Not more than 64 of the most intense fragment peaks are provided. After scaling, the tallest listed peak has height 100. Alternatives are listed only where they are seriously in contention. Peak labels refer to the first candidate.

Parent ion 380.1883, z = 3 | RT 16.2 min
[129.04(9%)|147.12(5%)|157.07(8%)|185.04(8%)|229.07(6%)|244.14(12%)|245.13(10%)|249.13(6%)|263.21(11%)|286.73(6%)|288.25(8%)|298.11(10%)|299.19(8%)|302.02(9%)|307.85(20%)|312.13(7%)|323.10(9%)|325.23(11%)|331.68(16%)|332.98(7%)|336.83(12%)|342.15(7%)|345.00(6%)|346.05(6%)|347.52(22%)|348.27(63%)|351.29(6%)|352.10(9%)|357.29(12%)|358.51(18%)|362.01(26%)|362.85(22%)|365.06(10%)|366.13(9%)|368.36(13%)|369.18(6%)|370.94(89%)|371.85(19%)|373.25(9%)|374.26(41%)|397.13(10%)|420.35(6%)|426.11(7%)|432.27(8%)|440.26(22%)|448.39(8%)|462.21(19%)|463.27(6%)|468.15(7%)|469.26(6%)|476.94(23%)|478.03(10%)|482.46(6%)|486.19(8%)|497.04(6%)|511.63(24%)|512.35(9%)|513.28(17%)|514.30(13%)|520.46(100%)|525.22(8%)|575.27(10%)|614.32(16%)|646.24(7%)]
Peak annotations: 147.12 -> y1 | 244.14 -> y2 | 357.29 -> y3 | 614.32 -> y5 | 307.85 -> y5(2+) | 440.26 -> y7(2+) | 520.46 -> y8(2+) | 397.13 -> b3 | 525.22 -> b4 | 263.21 -> b4(2+) | 448.39 -> b7(2+) | 374.26 -> precursor-H2O(3+)
What it could be:
  VC(cam)HQPC(cam)IPK - 99%
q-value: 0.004
Order taken from the database: P5-C6

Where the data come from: Recorded for this sample: run type: standard; material: synthetic tryptic peptide pool. Note that the data were acquired on Orbitrap Fusion ETD with CID fragmentation. Fragments were measured at unit resolution, so match them within 0.5 m/z. Material: synthetic peptides.